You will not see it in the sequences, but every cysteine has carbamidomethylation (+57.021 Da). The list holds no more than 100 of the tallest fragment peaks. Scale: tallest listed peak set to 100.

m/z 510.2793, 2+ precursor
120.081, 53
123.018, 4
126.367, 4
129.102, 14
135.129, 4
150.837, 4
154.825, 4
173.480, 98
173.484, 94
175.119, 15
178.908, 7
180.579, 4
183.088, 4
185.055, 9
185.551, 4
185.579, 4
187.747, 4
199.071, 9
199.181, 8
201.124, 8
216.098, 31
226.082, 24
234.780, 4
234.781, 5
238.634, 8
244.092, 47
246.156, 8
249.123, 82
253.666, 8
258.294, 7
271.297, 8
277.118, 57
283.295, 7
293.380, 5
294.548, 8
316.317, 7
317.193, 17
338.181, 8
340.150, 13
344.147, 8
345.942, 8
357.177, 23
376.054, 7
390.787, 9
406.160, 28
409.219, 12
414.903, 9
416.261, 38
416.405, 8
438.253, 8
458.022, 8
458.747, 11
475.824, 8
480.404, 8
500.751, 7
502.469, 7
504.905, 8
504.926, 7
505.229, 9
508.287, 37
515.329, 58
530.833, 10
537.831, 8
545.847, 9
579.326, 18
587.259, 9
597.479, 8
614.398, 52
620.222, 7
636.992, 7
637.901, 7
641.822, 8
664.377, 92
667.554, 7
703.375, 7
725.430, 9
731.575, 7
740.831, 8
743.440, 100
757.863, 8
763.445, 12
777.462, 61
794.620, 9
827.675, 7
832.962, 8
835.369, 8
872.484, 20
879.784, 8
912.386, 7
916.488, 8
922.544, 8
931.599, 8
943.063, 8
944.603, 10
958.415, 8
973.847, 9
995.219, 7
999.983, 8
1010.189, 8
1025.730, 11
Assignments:
ion	m/z
y1	175.119
y2	246.156
y3	317.193
y4	416.261
y5	515.329
y6	614.398
y7	743.440
y8	872.484
b2	277.118
b3	406.160
b4	505.229
y7-H2O	725.430
a2	249.123
imm. F	120.081
Putative IDs:
  FEEVVVAAR - near certain
Mods: none
Theoretical neutral mass: 1018.5447 Da
Intensity explained: 33%
Cleavages seen: 8 of 8
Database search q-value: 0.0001
Measured neutral mass: 1018.544 Da

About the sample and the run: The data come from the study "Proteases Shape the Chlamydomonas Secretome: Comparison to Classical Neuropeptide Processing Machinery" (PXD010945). The sample was prepared from Chlamydomonas reinhardtii. Proteins were cut into peptides with trypsin. Fragmentation: HCD; instrument: Orbitrap Fusion.